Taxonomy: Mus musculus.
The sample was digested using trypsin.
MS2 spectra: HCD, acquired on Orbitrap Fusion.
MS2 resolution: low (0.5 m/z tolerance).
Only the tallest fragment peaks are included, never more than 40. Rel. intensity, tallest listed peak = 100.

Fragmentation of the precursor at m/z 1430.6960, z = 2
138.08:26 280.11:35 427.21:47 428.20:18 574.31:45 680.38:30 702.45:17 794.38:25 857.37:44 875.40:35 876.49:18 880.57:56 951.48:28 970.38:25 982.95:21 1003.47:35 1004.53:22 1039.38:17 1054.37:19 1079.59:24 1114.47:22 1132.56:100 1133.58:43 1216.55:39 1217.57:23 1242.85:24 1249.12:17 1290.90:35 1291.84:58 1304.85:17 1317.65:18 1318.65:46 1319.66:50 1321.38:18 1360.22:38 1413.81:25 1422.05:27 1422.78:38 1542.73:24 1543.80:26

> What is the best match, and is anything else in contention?
AAHFFSTLQEWPQTHQASISYTGPR
Reliability: almost certain

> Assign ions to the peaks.
1132.56 is b10, 880.57 is y8, 427.21 is b4, 1318.65 is b11, 574.31 is b5, 857.37 is b8-H2O, 1133.58 is b10 iso1, 1216.55 is y11, 875.40 is b8, 1003.47 is b9, 280.11 is b3, 680.38 is y6, 951.48 is y9, 1543.80 is b13, 1079.59 is y10, 1542.73 is y14, 1217.57 is y11 iso1, 1004.53 is b9 iso1, 1114.47 is b10-H2O, 876.49 is b8 iso1, 428.20 is b4 iso1, 1317.65 is y12

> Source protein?
Acylglycerol kinase, mitochondrial (Agk, Q9ESW4), residues 234 to 258.

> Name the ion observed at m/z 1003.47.
The peak at m/z 1003.47 belongs to b9, i.e. the first 9 residues (AAHFFSTLQ), charge 1+.

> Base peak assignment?
Peak m/z 1132.56 -> b10: the first 10 residues (AAHFFSTLQE), charge 1+.

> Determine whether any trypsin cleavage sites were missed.
Missed cleavages: none.